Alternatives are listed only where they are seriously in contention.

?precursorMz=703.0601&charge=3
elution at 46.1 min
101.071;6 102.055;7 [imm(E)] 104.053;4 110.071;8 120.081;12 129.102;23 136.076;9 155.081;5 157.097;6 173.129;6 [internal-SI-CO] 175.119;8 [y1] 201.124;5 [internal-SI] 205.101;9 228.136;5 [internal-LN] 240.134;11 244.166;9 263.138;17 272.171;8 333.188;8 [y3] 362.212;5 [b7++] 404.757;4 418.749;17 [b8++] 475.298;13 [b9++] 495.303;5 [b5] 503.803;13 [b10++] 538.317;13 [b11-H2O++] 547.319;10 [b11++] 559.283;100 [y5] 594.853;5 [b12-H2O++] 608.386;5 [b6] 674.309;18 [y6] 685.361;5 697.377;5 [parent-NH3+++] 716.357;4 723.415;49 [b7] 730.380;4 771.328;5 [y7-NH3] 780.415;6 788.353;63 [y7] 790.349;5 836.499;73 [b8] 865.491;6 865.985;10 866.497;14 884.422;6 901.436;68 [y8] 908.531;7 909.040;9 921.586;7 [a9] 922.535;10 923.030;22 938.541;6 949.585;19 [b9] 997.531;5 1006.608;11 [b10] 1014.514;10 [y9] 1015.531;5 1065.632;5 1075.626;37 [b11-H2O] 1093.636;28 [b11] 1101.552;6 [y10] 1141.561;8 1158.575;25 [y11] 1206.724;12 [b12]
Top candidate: AARPVLDLLGSILNDPESAR - fairly confident, 90%
Modifications: none
Mass error: +7.2 ppm
Backbone bonds with an ion: 13 of 19
Protein: Transcriptional regulator, TetR family (Amuc_1058, B2UQZ9)
Protein positions: 176-195
Observed mass: 2106.158 Da
Order not shown by the fragments: A1-V5, P16-E17, S18-A19

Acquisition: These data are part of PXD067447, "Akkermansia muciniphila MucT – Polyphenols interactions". Organism: Akkermansia muciniphila ATCC BAA-835. Digested with trypsin. MS instrument: Orbitrap Exploris 480 | fragmentation: HCD.